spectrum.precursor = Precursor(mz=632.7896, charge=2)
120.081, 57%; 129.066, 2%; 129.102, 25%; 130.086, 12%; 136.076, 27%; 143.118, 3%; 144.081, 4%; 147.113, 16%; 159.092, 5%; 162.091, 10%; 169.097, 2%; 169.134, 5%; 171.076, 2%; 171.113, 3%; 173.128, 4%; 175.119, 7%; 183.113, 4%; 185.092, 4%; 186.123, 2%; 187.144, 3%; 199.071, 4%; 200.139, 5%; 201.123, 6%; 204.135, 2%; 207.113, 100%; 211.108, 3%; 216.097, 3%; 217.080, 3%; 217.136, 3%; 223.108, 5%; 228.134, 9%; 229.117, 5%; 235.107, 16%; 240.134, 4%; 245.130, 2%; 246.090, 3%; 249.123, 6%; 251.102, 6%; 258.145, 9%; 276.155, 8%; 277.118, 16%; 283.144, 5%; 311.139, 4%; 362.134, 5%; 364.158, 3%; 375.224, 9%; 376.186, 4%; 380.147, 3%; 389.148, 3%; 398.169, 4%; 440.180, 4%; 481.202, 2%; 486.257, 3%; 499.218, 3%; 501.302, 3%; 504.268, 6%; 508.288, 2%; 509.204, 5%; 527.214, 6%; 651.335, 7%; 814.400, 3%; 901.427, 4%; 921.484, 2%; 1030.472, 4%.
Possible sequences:
1. SFESYFEVEK - 0.99
Theoretical neutral mass: 1263.5659 Da
Intensity explained: 78%
Protein: Ankyrin repeat protein (TDE_2450, Q73JQ8)
Taxon: Treponema denticola
Precursor neutral mass: 1263.565 Da
Residues whose order the peaks leave open: S1-F2
Assigned peaks:
y1: 147.113
y2: 276.155
y3: 375.224
y4: 504.268
y5: 651.335
y6: 814.400
y7: 901.427
y8: 1030.472
b2: 235.107
y1-H2O: 129.102
y1-NH3: 130.086
y2-H2O: 258.145
y4-H2O: 486.257
a2: 207.113
int. ES-H2O: 199.071
int. EV-CO: 201.123
int. EV-H2O: 211.108
int. ES: 217.080
int. SY-CO: 223.108
int. EV: 229.117
int. FE-CO: 249.123
int. SY: 251.102
int. FE: 277.118
int. YF-CO: 283.144
int. YF: 311.139
int. ESY-H2O: 362.134
int. FEV: 376.186
int. ESY: 380.147
int. SYF: 398.169
int. YFE: 440.180
int. FESY: 527.214
imm(F): 120.081
imm(Y): 136.076

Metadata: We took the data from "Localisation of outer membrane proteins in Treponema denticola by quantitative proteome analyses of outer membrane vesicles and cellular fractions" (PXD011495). Organism(s): Treponema denticola ATCC 35405. Conditions of this sample: strain: ATCC 35405. The digest was prepared with trypsin. Mass spectrometer used: Q Exactive.